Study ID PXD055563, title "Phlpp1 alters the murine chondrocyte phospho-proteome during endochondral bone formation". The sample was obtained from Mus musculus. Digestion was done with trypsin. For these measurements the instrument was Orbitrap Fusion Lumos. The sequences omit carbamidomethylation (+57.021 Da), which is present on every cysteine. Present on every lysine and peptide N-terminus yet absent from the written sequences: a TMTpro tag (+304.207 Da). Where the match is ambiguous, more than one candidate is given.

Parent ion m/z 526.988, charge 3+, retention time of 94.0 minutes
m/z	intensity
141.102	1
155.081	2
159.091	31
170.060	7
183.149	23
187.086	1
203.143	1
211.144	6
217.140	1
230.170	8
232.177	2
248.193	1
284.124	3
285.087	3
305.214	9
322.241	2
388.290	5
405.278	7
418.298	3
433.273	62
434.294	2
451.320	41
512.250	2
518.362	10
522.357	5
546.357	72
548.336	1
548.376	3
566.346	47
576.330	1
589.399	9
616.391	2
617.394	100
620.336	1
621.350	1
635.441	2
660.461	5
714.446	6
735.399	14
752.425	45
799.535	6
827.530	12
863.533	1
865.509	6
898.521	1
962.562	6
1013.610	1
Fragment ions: 159.091 imm W | 183.149 int PI-CO | 211.144 int PI | 305.214 cleaved tag | 405.278 a1 | 433.273 b1 | 434.294 y1-NH3 | 451.320 y1 | 512.250 int PIWD | 518.362 a2 | 546.357 b2 | 548.336 y2-H2O | 566.346 y2 | 589.399 a3 | 617.394 b3 | 714.446 b4 | 735.399 y3-NH3 | 752.425 y3 | 799.535 a5 | 827.530 b5 | 865.509 y4 | 962.562 y5 | 1013.610 b6
ID: QLAPIWDK
Confidence: near certain
Competing matches: nothing close
Matched intensity: 89%; Bond coverage: 7 of 7; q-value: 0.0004; Protein's organism: Mus musculus; Order taken from the database: none